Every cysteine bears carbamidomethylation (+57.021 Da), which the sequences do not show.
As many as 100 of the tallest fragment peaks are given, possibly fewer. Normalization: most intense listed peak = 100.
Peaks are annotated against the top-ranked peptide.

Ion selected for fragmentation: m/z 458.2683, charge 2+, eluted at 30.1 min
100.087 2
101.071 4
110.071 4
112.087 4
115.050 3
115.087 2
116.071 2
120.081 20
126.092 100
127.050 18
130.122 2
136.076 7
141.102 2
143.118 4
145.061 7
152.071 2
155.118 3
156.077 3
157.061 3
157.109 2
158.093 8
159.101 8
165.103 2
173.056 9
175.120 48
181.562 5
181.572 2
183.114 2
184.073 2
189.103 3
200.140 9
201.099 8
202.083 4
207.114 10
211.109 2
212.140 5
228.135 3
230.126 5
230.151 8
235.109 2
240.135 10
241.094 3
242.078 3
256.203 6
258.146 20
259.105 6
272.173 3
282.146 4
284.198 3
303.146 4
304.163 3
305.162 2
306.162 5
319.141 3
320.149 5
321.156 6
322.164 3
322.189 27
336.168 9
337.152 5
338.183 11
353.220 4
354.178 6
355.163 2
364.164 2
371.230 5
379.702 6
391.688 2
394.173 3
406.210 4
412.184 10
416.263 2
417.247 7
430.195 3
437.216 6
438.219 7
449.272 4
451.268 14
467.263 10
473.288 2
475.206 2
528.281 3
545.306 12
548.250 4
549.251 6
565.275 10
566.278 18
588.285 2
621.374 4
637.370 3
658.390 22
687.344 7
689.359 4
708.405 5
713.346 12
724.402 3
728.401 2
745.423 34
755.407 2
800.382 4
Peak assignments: {"175.120": "y1", "304.163": "y2", "417.247": "y3", "545.306": "y4", "658.390": "y5", "745.423": "y6", "258.146": "b2", "371.230": "b3", "157.109": "y1-H2O", "158.093": "y1-NH3", "528.281": "y4-NH3", "728.401": "y6-NH3", "240.135": "b2-H2O", "353.220": "b3-H2O", "143.118": "a1", "230.151": "a2", "101.071": "Q immonium", "112.087": "R-NH3 immonium", "126.092": "K(ac)-NH3 immonium"}
Interpretation: K[Acetyl]SLQLER, probability 0.99
Monoisotopic mass: 914.5185 Da
Error: +3.8 ppm
Share of listed intensity explained: 41%
Protein's organism: Saccharomyces cerevisiae
Observed mass: 914.522 Da
Residues whose order the peaks leave open: none

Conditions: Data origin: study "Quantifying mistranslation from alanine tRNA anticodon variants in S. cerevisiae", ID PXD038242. The specimen is from Saccharomyces cerevisiae. Experimental condition: material: cells; medium: medium lacking leucine and uracil. Proteins were proteolysed with trypsin. The spectra come from Orbitrap Eclipse, and fragmentation was by HCD.